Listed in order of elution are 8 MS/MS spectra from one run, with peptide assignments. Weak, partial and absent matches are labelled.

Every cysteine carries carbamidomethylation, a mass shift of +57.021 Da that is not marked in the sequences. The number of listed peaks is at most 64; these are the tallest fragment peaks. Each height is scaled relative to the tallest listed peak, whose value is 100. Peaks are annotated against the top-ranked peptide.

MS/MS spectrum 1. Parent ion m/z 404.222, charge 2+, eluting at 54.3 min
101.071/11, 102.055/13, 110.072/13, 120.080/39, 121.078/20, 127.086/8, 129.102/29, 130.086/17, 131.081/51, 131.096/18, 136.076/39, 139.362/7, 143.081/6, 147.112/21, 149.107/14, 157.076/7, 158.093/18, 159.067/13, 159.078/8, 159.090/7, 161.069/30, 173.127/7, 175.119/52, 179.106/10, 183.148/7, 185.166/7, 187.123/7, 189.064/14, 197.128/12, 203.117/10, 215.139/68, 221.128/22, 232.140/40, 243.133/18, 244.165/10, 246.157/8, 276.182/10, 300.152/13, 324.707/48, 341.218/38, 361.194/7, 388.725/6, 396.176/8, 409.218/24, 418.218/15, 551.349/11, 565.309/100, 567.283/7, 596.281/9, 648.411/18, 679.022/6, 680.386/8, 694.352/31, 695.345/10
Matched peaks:
102.055	E immonium
136.076	Y immonium
158.093	y1-NH3
175.119	y1
215.139	a2
243.133	b2
246.157	y2
300.152	b3
409.218	y3
565.309	y5
694.352	y6
Candidate sequences:
1) LEGVYAR (confident)
Calculated monoisotopic mass: 806.4287 Da; Cleavages seen: 6 of 6; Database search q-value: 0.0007; Source protein: Strictosidine synthase conserved region domain-containing protein (LOC112288908, A0A2K1JUG4); Location: 42-48; Observed mass: 806.429 Da; Order not shown by the fragments: none

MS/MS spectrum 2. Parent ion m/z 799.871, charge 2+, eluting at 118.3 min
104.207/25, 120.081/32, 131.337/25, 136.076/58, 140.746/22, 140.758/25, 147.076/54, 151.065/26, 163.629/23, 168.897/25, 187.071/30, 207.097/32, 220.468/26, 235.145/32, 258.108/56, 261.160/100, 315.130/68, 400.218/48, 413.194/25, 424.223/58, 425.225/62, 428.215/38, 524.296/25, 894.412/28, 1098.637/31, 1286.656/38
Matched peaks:
187.071	b2
207.097	y2
258.108	b3
315.130	b4
400.218	a5
428.215	b5
Candidate sequences:
1) DAAGLPAPQEANADAST (probable)
Calculated monoisotopic mass: 1597.7220 Da; Cleavages seen: 5 of 16; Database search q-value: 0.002; Source protein: NAD(P)H-quinone oxidoreductase subunit N, chloroplastic (LOC112279941, A0A2K1KUL0); Location: 239-255; Observed mass: 1597.727 Da; Order not shown by the fragments: D1-A2, P6-A15, S16-T17

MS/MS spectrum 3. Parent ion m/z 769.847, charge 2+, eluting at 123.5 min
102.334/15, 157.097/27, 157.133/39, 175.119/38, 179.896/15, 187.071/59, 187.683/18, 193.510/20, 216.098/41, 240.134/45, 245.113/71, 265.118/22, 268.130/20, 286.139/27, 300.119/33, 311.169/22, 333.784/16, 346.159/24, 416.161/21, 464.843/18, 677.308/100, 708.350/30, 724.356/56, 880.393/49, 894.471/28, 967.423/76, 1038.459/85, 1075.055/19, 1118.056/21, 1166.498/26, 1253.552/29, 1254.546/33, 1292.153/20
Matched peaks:
175.119	y1
187.071	b2
216.098	int ASG
268.130	b3-H2O
286.139	b3
708.350	y5
880.393	y7
967.423	y8
1038.459	y9
1253.552	y11
1254.546	y11+i
Candidate sequences:
1) EGVSQASGDFEAWR (confident)
Calculated monoisotopic mass: 1537.6797 Da; Cleavages seen: 7 of 13; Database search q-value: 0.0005; Source protein: Carboxymethylenebutenolidase homolog (LOC112287592, A0A7I4A1N1); Location: 194-207; Observed mass: 1537.679 Da; Order not shown by the fragments: E1-G2, S4-Q5, G8-D9, F10-W13

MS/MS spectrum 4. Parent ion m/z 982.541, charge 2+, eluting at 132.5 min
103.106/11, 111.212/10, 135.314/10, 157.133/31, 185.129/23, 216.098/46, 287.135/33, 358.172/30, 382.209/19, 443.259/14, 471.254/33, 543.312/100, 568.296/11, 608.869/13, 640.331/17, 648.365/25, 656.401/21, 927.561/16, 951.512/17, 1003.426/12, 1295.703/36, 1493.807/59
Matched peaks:
157.133	a2
185.129	b2
216.098	int SQ
287.135	int SQA
382.209	b4-H2O
443.259	a5
471.254	b5
543.312	y5
648.365	y13^2
656.401	y6
927.561	y9
1295.703	y13
1493.807	y15
Candidate sequences:
1) AISQAPTPAAETAVIPVEAK (probable)
Calculated monoisotopic mass: 1963.0626 Da; Cleavages seen: 6 of 19; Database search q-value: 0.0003; Source protein: Remorin C-terminal domain-containing protein (LOC112288769, A0A2K1JUP7); Location: 31-50; Observed mass: 1963.067 Da; Order not shown by the fragments: A1-I2, S3-A5, P6-T7, P8-E11, T12-V14, P16-K20

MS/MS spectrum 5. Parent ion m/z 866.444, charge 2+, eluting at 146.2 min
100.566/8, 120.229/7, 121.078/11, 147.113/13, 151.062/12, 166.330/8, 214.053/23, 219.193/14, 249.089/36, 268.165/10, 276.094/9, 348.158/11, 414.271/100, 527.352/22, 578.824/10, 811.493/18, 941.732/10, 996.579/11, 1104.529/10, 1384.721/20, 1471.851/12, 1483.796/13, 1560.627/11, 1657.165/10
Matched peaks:
147.113	y1
249.089	b2
268.165	int LPG
348.158	b3
414.271	y4
527.352	y5
811.493	y8
996.579	y10
1384.721	y13
1483.796	y14
Candidate sequences:
1) TM[Oxidation]VDCLNANGILPGIK (possible)
2) TM[Oxidation]VDCLNANGIIPGIK (possible)
I/L variants: identical fragment masses.
Observed mass: 1730.873 Da

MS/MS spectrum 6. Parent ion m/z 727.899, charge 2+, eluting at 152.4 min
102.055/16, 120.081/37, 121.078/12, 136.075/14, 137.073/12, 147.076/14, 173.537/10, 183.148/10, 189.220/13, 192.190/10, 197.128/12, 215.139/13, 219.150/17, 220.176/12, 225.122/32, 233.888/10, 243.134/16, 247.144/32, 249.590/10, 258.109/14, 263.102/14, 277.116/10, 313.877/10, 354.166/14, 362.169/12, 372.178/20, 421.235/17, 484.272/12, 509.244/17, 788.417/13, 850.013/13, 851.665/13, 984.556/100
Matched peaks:
102.055	a1
197.128	int VP
215.139	a2
225.122	b2-H2O
243.134	b2
354.166	b3-H2O
372.178	b3
484.272	y9-NH3^2
788.417	y7
984.556	y9
Candidate sequences:
1) ELEVPVIDLQGSR (probable)
Calculated monoisotopic mass: 1453.7777 Da; Cleavages seen: 4 of 12; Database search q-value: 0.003; Observed mass: 1453.783 Da; Order not shown by the fragments: E1-L2, P5-V6, I7-R13

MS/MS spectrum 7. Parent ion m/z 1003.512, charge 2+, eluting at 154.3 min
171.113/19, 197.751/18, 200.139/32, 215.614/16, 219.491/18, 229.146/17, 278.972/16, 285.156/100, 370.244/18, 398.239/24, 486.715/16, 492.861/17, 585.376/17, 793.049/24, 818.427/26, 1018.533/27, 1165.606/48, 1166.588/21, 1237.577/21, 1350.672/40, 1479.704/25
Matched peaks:
171.113	b2
285.156	b3
370.244	a4
398.239	b4
818.427	y8
1018.533	y10
1165.606	y11
1350.672	y14
1479.704	y15
Candidate sequences:
1) VANIEEGGAFSISGGEDILK (probable)
Calculated monoisotopic mass: 2005.0004 Da; Cleavages seen: 8 of 19; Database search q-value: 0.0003; Source protein: Glutaredoxin-dependent peroxiredoxin (LOC112274448, A0A2K1L278); Location: 141-160; Observed mass: 2005.009 Da; Order not shown by the fragments: V1-A2, G7-A9, S11-I12, S13-K20

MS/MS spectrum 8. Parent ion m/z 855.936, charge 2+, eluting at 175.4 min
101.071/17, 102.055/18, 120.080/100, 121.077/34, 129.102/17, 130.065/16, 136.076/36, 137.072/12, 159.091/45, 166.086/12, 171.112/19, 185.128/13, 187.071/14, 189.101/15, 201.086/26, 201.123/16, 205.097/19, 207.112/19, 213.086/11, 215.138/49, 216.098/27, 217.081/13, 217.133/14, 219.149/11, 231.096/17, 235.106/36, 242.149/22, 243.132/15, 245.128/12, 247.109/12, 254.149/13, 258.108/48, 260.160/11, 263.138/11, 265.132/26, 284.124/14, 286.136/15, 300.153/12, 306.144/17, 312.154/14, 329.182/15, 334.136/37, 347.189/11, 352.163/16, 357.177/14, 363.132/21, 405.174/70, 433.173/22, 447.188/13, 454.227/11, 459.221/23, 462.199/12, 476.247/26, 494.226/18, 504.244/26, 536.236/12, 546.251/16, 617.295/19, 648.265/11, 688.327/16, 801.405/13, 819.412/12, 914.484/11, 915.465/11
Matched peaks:
101.071	Q immonium
102.055	E immonium
136.076	Y immonium
207.112	a2
235.106	b2
242.149	y2-H2O
243.132	y2-NH3
260.160	y2
306.144	b3
329.182	y3-H2O
347.189	y3
494.226	y4
536.236	b5
617.295	b6-H2O
688.327	b7-H2O
801.405	b8-H2O
819.412	b8
914.484	b9-H2O
Candidate sequences:
1) AYAETVALLGEVM[Oxidation]SQL (probable)
Calculated monoisotopic mass: 1709.8546 Da; Cleavages seen: 7 of 15; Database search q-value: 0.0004; Source protein: Uncharacterized protein (LOC112280626, A0A2K1KT03); Location: 207-222; Observed mass: 1709.857 Da; Order not shown by the fragments: A1-Y2, E4-T5, V6-L8, L9-V12, Q15-L16

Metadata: In terms of species, the sample is from Physcomitrium patens. 15N metabolic labelling of protonema, mill homogenisation, SDS extraction, FASP tryptic digestion; nanoLC C18 50 cm gradient on Q Exactive Plus, positive mode, top-12 HCD data-dependent acquisition. Sample conditions: material: protonema; treatment: high light; time: 1 h; mixed genotypes: wild type background (plastid roGFP2 sensor line) and gr1 knockout. Protease for the digest: trypsin. Precursor fragmentation: HCD.